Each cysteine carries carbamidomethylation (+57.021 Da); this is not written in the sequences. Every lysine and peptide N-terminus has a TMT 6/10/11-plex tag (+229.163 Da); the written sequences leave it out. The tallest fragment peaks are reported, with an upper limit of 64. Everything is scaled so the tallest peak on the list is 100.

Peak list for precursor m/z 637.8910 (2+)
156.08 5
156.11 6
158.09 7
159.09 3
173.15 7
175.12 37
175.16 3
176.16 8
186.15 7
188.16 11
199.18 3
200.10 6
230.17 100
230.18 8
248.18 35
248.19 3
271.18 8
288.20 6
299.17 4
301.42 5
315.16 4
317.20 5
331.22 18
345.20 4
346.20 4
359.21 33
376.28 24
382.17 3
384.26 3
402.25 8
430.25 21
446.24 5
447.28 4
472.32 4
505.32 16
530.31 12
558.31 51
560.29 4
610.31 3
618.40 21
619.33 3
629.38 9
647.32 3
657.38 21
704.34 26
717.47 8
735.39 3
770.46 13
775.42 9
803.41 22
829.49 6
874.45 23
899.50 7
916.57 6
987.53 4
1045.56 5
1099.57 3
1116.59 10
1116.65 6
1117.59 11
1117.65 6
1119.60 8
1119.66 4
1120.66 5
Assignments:
m/z 376.28: y1 +K
m/z 505.32: y2 +E
m/z 618.40: y3 +L
m/z 717.47: y4 +V
m/z 916.57: y6 +AQ
m/z 359.21: b1 +E
m/z 430.25: b2 +A
m/z 558.31: b3 +Q
m/z 657.38: b4 +V
m/z 770.46: b5 +L
m/z 899.50: b6 +E
m/z 331.22: a1
m/z 402.25: a2
m/z 530.31: a3
m/z 629.38: a4
m/z 299.17: internal AQV
m/z 230.17: cleaved tag
Best candidate: EAQVLEK
Chance of being right: 99%
Theoretical neutral mass: 1273.7647 Da
Mass error: +2.1 ppm
Matched intensity: 50%
Species: Mus musculus
Looks chimeric with: SENSGVAILR, 2+, precursor 637.87. Ions: y1 175.12, y2 288.20, b2 446.24, y4 472.32, b3 560.29, b4 647.32, b5 704.34, b6 803.41, y8 829.49, b7 874.45, b8 987.53

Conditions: Sample source (organism): Mus musculus. Conditions of this sample: run type: fraction series; material: hippocampus; time: 12 months of age; extract: RIPA-insoluble fraction (8 M urea, 2% SDS); tmt mix: wild type and N40K transgenic; fraction: 34. Digestion: trypsin. The spectra come from Q Exactive HF, and fragmentation was by HCD.